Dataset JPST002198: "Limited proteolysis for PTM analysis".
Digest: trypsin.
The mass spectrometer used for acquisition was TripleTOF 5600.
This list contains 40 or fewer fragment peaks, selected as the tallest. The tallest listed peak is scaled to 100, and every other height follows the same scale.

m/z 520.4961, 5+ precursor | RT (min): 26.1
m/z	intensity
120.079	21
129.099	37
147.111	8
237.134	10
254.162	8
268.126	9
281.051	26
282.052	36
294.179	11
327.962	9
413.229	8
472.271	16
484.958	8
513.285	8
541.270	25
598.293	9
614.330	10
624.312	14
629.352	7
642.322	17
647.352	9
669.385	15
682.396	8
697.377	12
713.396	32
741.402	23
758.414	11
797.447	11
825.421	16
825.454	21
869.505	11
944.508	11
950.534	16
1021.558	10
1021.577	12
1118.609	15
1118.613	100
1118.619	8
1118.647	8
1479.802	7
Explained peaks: {"y1": 147.11, "y2": 294.18, "y6": 647.35, "y8": 950.53, "y9": 1021.56, "y10": 1118.61, "b2": 254.16, "b5": 541.27, "b6": 642.32, "b7": 741.40, "b2-NH3": 237.13, "b6-H2O": 624.31, "b13-H2O(2+)": 682.40, "a6": 614.33, "a7": 713.40, "imm F": 120.08}
Proposed sequence: PRTGETVKVKPTSVPAFRPGAQFK, strong, 90%
PTMs: none | Elemental formula: C118H192N34O32 | Calculated mass: 2597.4442 Da | Mass error: -0.0 ppm | Matched intensity: 36% | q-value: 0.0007 | Measured neutral mass: 2597.444 Da